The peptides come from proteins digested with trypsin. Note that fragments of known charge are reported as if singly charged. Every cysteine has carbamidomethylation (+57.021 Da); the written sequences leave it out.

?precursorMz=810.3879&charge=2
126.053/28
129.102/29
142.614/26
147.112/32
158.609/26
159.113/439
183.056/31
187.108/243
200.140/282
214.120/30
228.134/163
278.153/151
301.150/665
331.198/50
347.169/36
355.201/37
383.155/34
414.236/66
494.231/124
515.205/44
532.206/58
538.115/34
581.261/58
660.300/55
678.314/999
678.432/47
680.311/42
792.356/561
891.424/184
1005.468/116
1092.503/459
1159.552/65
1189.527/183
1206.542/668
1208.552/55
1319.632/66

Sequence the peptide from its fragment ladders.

Precursor (2+) at m/z 810.3879: neutral mass 1618.761 Da.

The y-ion series, read from the C-terminus, with a start of 19.018 (water plus a proton):
y1 147.112: +128.094 = K
y2 278.153: +131.041 = M
y4 494.231: +216.078 = perhaps D + T, or E + S (order unknown)
y5 581.261: +87.030 = S
y6 678.314: +97.053 = P
y7 792.356: +114.042 = N
y8 891.424: +99.068 = V
y9 1005.468: +114.044 = N
y10 1092.503: +87.035 = S
y11 1206.542: +114.039 = N
y12 1319.632: +113.090 = L/I
Last y ion to MH+: 300.14 = perhaps H + Y, or N + W (order unknown)

From a start of one proton (1.007), the b ions read from the N-terminal end:
b2 187.108: +186.101 = perhaps S + V (order unknown)
b3 301.150: +114.042 = N
b4 414.236: +113.086 = L/I

The steps fix [186.101 Da]NLNSNVNPS[216.078 Da]MK, where a mass stands for residues that they leave open. Read L as L or I.

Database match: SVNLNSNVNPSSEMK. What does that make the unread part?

SV weighs 186.100, for the gap of 186.101.
SE weighs 216.075, for the gap of 216.078.
Peptide mass: 1618.762 Da (calculated).

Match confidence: 0.99
Peak labels: 129.102: y1-H2O, 147.112: y1, 159.113: a2, 187.108: b2, 200.140: internal-NL-CO, 214.120: internal-VN, 228.134: internal-NL, 278.153: y2, 301.150: b3, 414.236: b4, 494.231: y4, 532.206: internal-PSSEM, 581.261: y5, 660.300: y6-H2O, 678.314: y6, 792.356: y7, 891.424: y8, 1005.468: y9, 1092.503: y10, 1189.527: y11-NH3, 1206.542: y11, 1319.632: y12